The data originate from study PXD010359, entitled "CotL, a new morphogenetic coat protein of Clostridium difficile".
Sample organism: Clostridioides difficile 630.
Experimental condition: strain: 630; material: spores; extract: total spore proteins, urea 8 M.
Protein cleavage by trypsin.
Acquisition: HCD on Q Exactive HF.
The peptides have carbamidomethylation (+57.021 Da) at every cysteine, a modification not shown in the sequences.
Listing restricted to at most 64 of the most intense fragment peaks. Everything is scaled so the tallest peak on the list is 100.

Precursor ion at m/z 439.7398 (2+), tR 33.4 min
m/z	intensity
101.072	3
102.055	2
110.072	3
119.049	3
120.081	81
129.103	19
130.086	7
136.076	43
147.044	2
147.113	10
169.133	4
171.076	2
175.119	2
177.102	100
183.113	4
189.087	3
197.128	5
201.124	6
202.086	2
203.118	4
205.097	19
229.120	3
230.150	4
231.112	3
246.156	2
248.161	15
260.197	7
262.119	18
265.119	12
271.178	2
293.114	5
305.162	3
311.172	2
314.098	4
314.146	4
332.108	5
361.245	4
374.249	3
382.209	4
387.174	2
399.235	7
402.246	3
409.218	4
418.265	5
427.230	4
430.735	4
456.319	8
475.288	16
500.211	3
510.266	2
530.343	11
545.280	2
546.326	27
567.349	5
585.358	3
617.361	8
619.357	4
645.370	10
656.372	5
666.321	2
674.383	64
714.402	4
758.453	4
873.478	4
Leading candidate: GFGAAGGLTK - high
Chemical formula: C39H63N11O12
Calculated monoisotopic mass: 877.4658 Da
Precursor error: -0.8 ppm
Bond coverage: 8 of 9
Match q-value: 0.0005
Source protein: Iron-dependent hydrogenase (CD630_08930, Q18A87)
Protein positions: 390-399
Species: Clostridioides difficile
Precursor neutral mass: 877.465 Da
Marked peaks: 120.081 Imm-F, 129.103 y1-H2O, 130.086 y1-NH3, 147.113 y1, 177.102 a2, 205.097 b2, 230.150 y2-H2O, 248.161 y2, 262.119 b3, 361.245 y3, 418.265 y4, 430.735 p-H2O++, 475.288 y5, 546.326 y6, 617.361 y7, 656.372 y8-H2O, 674.383 y8